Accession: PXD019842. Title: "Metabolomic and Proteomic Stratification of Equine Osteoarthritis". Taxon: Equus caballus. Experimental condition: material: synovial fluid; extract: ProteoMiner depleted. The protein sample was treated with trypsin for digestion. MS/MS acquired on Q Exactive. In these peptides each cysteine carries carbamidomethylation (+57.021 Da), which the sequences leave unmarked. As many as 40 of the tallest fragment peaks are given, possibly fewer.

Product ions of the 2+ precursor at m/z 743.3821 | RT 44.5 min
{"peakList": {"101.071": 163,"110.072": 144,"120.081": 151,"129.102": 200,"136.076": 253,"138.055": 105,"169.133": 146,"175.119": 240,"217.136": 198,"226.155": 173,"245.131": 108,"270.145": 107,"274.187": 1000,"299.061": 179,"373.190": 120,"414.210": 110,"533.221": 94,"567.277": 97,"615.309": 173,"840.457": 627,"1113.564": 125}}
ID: IMQCLPKPEDVR
Confidence: secure, 99%
Molecular formula: C63H108N18O19S2
From protein: Complement component 4 binding protein alpha (C4BPA, A0A3Q2HVB6)
Position in protein: 672-683
Species: Equus caballus
Annotation:
m/z 175.119: y_1+
m/z 274.187: y_2+
m/z 615.309: y_5+
m/z 840.457: y_7+
m/z 1113.564: y_9+
m/z 245.131: b_2+
m/z 373.190: b_3+
m/z 533.221: b_4+
m/z 217.136: a_2+
m/z 226.155: internal PK
m/z 567.277: internal PKPED
m/z 101.071: Imm-Q